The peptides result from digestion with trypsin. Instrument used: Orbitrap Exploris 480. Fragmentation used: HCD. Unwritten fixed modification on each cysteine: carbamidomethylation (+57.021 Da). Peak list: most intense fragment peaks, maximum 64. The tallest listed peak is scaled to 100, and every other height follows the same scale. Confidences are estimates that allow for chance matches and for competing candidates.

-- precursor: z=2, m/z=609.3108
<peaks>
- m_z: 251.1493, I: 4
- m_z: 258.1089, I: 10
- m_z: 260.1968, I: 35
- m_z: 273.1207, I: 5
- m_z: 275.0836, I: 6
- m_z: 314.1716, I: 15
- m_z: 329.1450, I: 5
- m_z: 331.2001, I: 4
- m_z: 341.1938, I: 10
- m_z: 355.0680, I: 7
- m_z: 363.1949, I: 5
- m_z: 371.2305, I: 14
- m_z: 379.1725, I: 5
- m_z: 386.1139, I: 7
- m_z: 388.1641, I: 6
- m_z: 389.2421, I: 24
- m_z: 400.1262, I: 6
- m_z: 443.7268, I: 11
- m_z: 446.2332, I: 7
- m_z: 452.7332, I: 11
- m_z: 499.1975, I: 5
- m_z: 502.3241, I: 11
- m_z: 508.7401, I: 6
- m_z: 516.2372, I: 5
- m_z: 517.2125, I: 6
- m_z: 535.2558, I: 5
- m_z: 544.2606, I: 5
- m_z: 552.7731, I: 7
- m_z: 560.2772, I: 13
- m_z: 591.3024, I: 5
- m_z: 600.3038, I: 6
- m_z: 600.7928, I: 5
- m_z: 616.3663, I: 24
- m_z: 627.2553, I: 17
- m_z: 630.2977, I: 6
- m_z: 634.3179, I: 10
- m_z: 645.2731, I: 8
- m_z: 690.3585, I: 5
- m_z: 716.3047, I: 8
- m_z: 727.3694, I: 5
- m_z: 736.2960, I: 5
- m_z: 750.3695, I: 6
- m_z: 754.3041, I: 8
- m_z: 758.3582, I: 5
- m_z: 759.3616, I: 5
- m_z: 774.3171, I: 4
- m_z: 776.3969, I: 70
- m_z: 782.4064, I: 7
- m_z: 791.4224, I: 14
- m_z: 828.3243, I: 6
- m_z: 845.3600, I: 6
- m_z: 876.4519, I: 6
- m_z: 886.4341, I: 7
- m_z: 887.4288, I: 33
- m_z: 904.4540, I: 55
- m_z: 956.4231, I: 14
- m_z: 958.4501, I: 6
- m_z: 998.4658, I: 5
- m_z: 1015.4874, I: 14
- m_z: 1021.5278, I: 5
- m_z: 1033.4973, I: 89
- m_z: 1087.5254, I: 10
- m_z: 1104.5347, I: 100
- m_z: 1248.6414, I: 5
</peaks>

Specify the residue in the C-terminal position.
K, lysine.

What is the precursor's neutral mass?
(m/z − 1.00728) × 2 = 1216.607 Da.

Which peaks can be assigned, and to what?
y9 1104.5347 | y8 1033.4973 | y6 776.3969 | y7 904.4540 | y2 260.1968 | y7-NH3 887.4288 | y3 389.2421 | y5 616.3663 | b3 314.1716 | y8-H2O 1015.4874 | y3-H2O 371.2305 | y4 502.3241 | y7-H2O^2 443.7268 | y7^2 452.7332 | int EQ 258.1089 | b6 716.3047 | y9^2 552.7731 | int CN 275.0836 | y8-NH3^2 508.7401 | int CNL 388.1641 | parent-H2O^2 600.3038 | int AEQ 329.1450 | y9-NH3^2 544.2606

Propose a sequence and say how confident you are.
IAEQCNLELK
Match probability: 0.99
Competing matches: none close

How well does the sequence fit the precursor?
The error is -4.2 ppm, given a calculated m/z of 609.3134.

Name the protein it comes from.
DNA polymerase III subunit alpha (BHS09_29210, A0AAE6G492), residues 265 to 274 (shared; other genes: 1).

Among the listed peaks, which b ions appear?
b3 and b6.

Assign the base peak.
The peak at m/z 1104.5347 belongs to y9, i.e. the last 9 residues (AEQCNLELK), charge 1+.